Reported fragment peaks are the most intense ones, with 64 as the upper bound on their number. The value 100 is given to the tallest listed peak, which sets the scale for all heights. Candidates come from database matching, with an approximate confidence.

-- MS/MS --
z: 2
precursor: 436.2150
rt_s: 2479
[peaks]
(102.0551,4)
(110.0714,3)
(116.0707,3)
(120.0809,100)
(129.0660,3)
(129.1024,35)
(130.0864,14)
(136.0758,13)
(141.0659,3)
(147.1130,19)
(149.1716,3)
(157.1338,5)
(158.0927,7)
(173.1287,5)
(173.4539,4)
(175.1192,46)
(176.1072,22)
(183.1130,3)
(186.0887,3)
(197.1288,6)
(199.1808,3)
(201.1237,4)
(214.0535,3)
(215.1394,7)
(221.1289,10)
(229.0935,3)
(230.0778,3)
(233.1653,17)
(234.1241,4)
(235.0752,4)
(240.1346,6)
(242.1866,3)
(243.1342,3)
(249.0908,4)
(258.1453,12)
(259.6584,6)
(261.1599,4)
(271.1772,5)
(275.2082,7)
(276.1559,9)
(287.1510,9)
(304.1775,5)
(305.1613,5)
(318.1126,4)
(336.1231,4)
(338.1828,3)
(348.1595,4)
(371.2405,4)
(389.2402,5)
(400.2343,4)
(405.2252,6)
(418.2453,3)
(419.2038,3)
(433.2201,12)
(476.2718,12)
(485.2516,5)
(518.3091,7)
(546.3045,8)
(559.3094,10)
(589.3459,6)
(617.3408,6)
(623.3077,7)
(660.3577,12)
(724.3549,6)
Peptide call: FTM[Oxidation]SLEK 99%
Modified residues: oxidation on M3
Elemental formula: C38H62N8O13S
Calculated monoisotopic mass: 870.4157 Da
Share of listed intensity explained: 47%
Bond coverage: 6 of 6
Protein's organism: Fusobacterium nucleatum
Observed mass: 870.415 Da
Residues whose order the peaks leave open: none
Marked peaks: 147.1130: y1, 276.1559: y2, 389.2402: y3, 476.2718: y4, 623.3077: y5, 724.3549: y6, 129.1024: y1-H2O, 130.0864: y1-NH3, 258.1453: y2-H2O, 559.3094: y5-CH4SO, 660.3577: y6-CH4SO, 221.1289: a2, 318.1126: int. TM[Oxidation]S-H2O, 336.1231: int. TM[Oxidation]S, 348.1595: int. M[Oxidation]SL, 102.0551: Imm-E, 120.0809: Imm-F

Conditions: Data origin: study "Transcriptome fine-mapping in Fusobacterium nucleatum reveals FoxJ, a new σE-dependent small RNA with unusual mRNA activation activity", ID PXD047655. The sample under study is from Fusobacterium nucleatum subsp. nucleatum ATCC 23726. Experimental condition: strain: ATCC 23726; material: cells; genome: NZ_CP028109.1. The digestion used trypsin. Instrument: Orbitrap Fusion (fragmentation by HCD).